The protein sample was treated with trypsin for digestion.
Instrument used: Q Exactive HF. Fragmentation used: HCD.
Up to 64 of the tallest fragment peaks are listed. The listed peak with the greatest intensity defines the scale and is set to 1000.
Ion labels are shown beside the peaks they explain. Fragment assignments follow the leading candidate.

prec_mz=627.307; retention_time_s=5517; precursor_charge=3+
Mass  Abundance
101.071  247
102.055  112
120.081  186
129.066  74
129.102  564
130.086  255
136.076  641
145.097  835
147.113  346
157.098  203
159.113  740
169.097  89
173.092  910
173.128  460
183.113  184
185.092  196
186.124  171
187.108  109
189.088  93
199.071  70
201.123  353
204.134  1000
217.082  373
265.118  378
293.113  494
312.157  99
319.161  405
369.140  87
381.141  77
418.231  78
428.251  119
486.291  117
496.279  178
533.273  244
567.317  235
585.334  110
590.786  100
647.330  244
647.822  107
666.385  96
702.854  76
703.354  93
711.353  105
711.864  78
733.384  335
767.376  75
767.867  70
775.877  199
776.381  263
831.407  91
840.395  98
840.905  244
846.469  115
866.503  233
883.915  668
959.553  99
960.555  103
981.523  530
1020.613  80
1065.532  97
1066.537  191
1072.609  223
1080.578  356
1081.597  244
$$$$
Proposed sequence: no reliable match